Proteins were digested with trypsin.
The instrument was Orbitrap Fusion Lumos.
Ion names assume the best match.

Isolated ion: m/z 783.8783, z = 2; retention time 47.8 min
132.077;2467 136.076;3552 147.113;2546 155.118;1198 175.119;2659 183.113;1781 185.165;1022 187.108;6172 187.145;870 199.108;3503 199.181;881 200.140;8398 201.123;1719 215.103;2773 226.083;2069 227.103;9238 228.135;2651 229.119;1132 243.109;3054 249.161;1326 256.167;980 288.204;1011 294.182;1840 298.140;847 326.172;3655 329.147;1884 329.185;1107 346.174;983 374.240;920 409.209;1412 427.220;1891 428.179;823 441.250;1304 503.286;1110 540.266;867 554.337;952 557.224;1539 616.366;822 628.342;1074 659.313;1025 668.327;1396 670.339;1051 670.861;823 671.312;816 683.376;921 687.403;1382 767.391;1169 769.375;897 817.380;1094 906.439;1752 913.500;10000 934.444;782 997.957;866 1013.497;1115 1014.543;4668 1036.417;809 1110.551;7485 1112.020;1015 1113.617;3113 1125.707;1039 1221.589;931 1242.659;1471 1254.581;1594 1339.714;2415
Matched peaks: y1 +K 147.113; y2 +F 294.182; y3 +F 441.250; y4 +L 554.337; y5 +E 683.376; y8 +SNE 1013.497; y9 +P 1110.551; b2 +DV 215.103; b3 +N 329.147; y10-NH3 1221.589; a2 187.108; internal PSNE 428.179; internal PSNEE 557.224
Sequences that fit: {"DVNQPSNEELFFK": "99%"}
Molecular formula: C70H103N17O24; Backbone bonds with an ion: 9 of 12; Neutral mass: 1565.742 Da
Probably mixed in: NLPEVTPEALEQVK, charge 2, m/z 783.92; its peaks: b2 228.135; y3 374.240; y4 503.286; y5 616.366; y6 687.403; y8 913.500; y9 1014.543; y10 1113.617; y11 1242.659; y12 1339.714